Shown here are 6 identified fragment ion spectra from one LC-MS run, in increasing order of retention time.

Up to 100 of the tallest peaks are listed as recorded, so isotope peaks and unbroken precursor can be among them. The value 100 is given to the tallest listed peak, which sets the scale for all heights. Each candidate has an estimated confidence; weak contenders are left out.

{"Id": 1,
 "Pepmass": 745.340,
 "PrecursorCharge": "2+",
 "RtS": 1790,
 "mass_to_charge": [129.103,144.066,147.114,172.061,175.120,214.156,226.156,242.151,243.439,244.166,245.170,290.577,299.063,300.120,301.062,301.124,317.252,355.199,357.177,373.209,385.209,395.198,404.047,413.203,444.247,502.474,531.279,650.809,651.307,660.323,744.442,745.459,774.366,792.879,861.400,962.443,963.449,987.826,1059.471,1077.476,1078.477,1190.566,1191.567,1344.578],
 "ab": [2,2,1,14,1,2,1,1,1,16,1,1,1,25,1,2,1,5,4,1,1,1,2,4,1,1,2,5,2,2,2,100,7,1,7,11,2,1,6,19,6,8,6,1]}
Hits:
1. [Acetyl]-EQLDTSNESAEPK | 0.99
Modified residues: acetylation on the N-terminus
Backbone bonds with an ion: 12 of 12
Fragment assignments: 129.103 y1-18, 144.066 a1, 147.114 y1, 172.061 b1, 214.156 internal-QL-28, 226.156 y2-18, 242.151 internal-QL, 244.166 y2, 245.170 y2 iso1, 300.120 b2, 301.124 b2 iso1, 355.199 y3-18, 357.177 internal-QLD, 373.209 y3, 385.209 a3, 395.198 b3-18, 413.203 b3, 444.247 y4, 531.279 y5, 650.809 y12-18^2, 651.307 y12-18^2 iso1, 660.323 y6, 774.366 y7, 861.400 y8, 962.443 y9, 963.449 y9 iso1, 1059.471 y10-18, 1077.476 y10, 1078.477 y10 iso1, 1190.566 y11, 1191.567 y11 iso1

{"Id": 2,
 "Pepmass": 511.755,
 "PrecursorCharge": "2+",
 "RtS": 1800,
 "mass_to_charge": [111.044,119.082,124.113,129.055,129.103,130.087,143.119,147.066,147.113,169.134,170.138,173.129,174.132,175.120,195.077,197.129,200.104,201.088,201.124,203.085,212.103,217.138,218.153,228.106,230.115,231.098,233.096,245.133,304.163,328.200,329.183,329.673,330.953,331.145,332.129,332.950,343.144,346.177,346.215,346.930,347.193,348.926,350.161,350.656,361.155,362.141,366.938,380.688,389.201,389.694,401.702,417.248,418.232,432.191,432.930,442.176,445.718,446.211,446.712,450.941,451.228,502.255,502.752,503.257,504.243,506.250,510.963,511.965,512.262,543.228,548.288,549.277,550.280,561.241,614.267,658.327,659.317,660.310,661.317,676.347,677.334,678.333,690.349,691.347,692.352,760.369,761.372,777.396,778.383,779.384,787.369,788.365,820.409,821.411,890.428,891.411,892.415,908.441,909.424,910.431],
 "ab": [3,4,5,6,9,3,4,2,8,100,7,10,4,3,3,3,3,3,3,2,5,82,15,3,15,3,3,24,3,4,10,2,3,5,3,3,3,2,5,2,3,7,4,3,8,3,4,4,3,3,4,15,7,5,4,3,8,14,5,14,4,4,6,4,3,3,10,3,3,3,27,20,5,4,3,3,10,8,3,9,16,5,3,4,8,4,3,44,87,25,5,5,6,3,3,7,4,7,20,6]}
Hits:
1. LMTQ[Deamidated]MAQAK | 0.85
2. LMTQMAQ[Deamidated]AK | 0.15
Modified residues: deamidation on Q4
Backbone bonds with an ion: 8 of 8
Fragment assignments, assuming the first: 129.103 y1-18, 130.087 y1-17, 147.113 y1, 200.104 internal-AQ, 201.124 y2-17, 203.085 internal-MA, 217.138 a2, 218.153 y2, 231.098 internal-TQ[Deamidated], 233.096 internal-MT, 245.133 b2, 328.200 y3-18, 329.183 y3-17, 331.145 internal-MAQ, 332.129 internal-Q[Deamidated]MA, 346.177 b3, 346.215 y3, 362.141 internal-MTQ[Deamidated], 380.688 y7-18^2, 389.694 y7^2, 417.248 y4, 446.211 y8-18^2, 446.712 y8-18^2 iso1, 502.752 precursor-18^2, 503.257 precursor-18^2 iso1, 548.288 y5, 660.310 y6-17, 661.317 y6-17 iso1, 677.334 y6, 678.333 y6 iso1, 760.369 y7-18, 761.372 y7-18 iso1, 778.383 y7, 779.384 y7 iso1, 891.411 y8-18, 892.415 y8-18 iso1, 909.424 y8, 910.431 y8 iso1

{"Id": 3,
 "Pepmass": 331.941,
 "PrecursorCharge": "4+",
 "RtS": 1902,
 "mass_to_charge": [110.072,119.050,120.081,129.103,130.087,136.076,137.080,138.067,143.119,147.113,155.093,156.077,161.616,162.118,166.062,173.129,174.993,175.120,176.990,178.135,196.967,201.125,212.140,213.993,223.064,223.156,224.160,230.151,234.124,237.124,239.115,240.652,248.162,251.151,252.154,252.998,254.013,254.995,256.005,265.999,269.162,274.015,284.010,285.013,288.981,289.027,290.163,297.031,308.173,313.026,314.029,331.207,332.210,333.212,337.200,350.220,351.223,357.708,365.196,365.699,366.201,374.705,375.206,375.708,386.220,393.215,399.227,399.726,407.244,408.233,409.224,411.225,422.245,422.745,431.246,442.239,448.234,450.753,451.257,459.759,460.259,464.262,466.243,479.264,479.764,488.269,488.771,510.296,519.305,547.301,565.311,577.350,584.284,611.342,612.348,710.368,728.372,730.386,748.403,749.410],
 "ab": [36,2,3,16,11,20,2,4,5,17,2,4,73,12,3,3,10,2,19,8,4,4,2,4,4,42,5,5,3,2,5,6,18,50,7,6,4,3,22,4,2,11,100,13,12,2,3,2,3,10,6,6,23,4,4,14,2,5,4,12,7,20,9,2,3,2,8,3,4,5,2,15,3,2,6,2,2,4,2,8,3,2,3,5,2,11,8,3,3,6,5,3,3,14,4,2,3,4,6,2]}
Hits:
1. HLVGGLHTVYTK | 0.99
Modified residues: none
Backbone bonds with an ion: 10 of 11
Fragment assignments: 110.072 immonium H, 129.103 y1-18, 130.087 y1-17, 136.076 immonium Y, 137.080 immonium Y iso1, 147.113 y1, 173.129 internal-TV-28, 201.125 internal-TV, 223.156 a2, 224.160 a2 iso1, 230.151 y2-18, 239.115 internal-HT, 248.162 y2, 251.151 b2, 252.154 b2 iso1, 308.173 internal-GLH, 350.220 b3, 351.223 b3 iso1, 357.708 b7^2, 365.196 internal-GGLH, 365.699 y6-18^2, 366.201 y6-18^2 iso1, 374.705 y6^2, 375.206 y6^2 iso1, 375.708 y6^2 iso2, 393.215 y3-18, 399.227 b8-18^2, 399.726 b8-18^2 iso1, 407.244 b4, 408.233 b8^2, 409.224 internal-GLHT, 411.225 y3, 422.245 y7-18^2, 422.745 y7-18^2 iso1, 431.246 y7^2, 450.753 y8-18^2, 451.257 y8-18^2 iso1, 459.759 y8^2, 460.259 y8^2 iso1, 464.262 b5, 479.264 y9-18^2, 479.764 y9-18^2 iso1, 488.269 y9^2, 488.771 y9^2 iso1, 510.296 y4, 577.350 b6, 611.342 y5, 612.348 y5 iso1, 730.386 y6-18, 748.403 y6, 749.410 y6 iso1

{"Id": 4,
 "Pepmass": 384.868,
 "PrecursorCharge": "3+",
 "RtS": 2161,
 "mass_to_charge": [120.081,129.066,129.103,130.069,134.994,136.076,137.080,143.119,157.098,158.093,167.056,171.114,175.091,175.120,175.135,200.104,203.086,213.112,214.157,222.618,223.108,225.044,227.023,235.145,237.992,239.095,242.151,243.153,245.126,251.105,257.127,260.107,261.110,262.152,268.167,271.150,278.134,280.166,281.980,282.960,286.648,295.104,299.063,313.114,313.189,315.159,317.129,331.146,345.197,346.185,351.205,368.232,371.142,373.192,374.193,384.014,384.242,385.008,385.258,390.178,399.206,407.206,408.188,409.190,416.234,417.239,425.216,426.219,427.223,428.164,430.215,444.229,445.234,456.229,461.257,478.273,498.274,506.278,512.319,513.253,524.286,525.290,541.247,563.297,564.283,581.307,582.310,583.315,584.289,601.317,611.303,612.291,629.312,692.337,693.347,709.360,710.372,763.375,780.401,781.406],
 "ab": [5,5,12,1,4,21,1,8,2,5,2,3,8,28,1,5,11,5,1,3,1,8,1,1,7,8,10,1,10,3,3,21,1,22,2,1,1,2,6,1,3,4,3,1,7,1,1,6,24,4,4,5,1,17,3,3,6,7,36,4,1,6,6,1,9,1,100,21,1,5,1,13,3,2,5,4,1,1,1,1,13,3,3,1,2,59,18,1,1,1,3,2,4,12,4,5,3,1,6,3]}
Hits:
1. MAGIAQGVYSR | 0.99
Modified residues: none
Backbone bonds with an ion: 9 of 10
Fragment assignments: 129.066 internal-AG, 129.103 internal-GV-28, 130.069 internal-AG iso1, 136.076 immonium Y, 137.080 immonium Y iso1, 143.119 internal-GI-28, 157.098 internal-GV, 158.093 y1-17, 171.114 internal-GI, 175.091 a2, 175.120 y1, 200.104 internal-AQ, 203.086 b2, 213.112 y3^2, 223.108 internal-YS-28, 242.151 internal-AGI, 243.153 internal-AGI iso1, 245.126 y2-17, 251.105 internal-YS, 257.127 internal-AQG, 260.107 b3, 261.110 b3 iso1, 262.152 y2, 313.189 internal-IAQ, 345.197 a4, 346.185 y6-18^2, 373.192 b4, 374.193 b4 iso1, 407.206 y3-18, 408.188 y3-17, 409.190 y3-17 iso1, 416.234 a5, 417.239 a5 iso1, 425.216 y3, 426.219 y3 iso1, 427.223 y3 iso2, 444.229 b5, 445.234 b5 iso1, 506.278 y4-18, 524.286 y4, 525.290 y4 iso1, 563.297 y5-18, 564.283 y5-17, 581.307 y5, 582.310 y5 iso1, 583.315 y5 iso2, 601.317 a7, 611.303 b7-18, 629.312 b7, 692.337 y6-17, 693.347 y6-17 iso1, 709.360 y6, 763.375 y7-17, 780.401 y7, 781.406 y7 iso1

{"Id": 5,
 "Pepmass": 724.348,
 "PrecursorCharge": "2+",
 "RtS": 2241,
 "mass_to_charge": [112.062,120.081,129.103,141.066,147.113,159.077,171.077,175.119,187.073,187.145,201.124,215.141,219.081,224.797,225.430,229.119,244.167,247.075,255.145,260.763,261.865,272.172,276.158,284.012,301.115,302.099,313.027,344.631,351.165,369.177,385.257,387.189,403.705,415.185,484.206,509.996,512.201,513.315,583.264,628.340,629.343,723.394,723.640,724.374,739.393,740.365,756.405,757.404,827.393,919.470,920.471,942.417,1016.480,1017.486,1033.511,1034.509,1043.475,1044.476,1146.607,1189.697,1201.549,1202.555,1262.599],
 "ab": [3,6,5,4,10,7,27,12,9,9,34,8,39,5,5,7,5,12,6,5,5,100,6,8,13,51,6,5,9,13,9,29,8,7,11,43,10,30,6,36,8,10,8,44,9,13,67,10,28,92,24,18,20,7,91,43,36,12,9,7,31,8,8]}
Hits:
1. AN[Deamidated]DINYQDQIPR | 0.99
Modified residues: deamidation on N2
Backbone bonds with an ion: 10 of 11
Fragment assignments: 159.077 a2, 175.119 y1, 187.073 b2, 201.124 internal-DI-28, 229.119 internal-DI, 255.145 y2-17, 272.172 y2, 302.099 b3, 385.257 y3, 387.189 a4, 415.185 b4, 512.201 b5-17, 513.315 y4, 628.340 y5, 629.343 y5 iso1, 756.405 y6, 757.404 y6 iso1, 919.470 y7, 920.471 y7 iso1, 1016.480 y8-17, 1017.486 y8-17 iso1, 1033.511 y8, 1034.509 y8 iso1, 1146.607 y9

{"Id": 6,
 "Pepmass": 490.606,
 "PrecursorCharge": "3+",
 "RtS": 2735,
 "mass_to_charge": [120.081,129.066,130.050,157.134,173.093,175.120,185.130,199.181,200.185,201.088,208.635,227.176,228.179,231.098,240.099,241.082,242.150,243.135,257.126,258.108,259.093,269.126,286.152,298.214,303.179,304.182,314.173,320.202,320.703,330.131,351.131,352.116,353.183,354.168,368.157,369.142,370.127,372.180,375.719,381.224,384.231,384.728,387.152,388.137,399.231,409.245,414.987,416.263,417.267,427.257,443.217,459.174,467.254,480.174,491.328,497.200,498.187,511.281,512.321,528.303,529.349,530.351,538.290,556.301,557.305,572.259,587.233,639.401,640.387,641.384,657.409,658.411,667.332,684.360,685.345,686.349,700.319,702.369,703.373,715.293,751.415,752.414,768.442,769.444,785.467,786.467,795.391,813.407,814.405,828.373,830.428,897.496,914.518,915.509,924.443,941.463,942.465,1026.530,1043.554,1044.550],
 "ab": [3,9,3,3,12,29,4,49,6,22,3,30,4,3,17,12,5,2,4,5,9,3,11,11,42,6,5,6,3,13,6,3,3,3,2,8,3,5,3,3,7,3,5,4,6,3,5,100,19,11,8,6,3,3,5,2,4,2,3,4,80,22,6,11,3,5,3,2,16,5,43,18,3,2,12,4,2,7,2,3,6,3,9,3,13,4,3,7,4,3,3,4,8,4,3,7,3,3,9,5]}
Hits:
1. LLAEEEQQLLQR | 0.99
Modified residues: none
Backbone bonds with an ion: 10 of 11
Fragment assignments: 157.134 internal-LA-28, 173.093 internal-AE-28, 175.120 y1, 185.130 internal-LA, 199.181 a2, 200.185 a2 iso1, 201.088 internal-AE, 208.635 y3^2, 227.176 b2, 228.179 b2 iso1, 231.098 internal-EE-28, 240.099 internal-EQ-18, 241.082 internal-EE-18, 242.150 internal-QL, 257.126 internal-QQ, 258.108 internal-EQ, 259.093 internal-EE, 286.152 y2-17, 298.214 b3, 303.179 y2, 304.182 y2 iso1, 314.173 internal-LAE, 330.131 internal-AEE, 369.142 internal-EEQ-18, 370.127 internal-EEE-18, 387.152 internal-EEQ, 388.137 internal-EEE, 409.245 b4-18, 416.263 y3, 417.267 y3 iso1, 427.257 b4, 443.217 internal-LAEE, 459.174 internal-AEEE, 512.321 y4-17, 528.303 a5, 529.349 y4, 530.351 y4 iso1, 538.290 b5-18, 556.301 b5, 557.305 b5 iso1, 640.387 y5-17, 657.409 y5, 658.411 y5 iso1, 667.332 b6-18, 685.345 b6, 686.349 b6 iso1, 768.442 y6-17, 769.444 y6-17 iso1, 785.467 y6, 786.467 y6 iso1, 795.391 b7-18, 813.407 b7, 814.405 b7 iso1, 914.518 y7, 924.443 b8-17, 941.463 b8, 942.465 b8 iso1, 1026.530 y8-17, 1043.554 y8, 1044.550 y8 iso1

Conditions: The sample is from Homo sapiens. Proteolysis was carried out with trypsin. Fragmentation was carried out by HCD.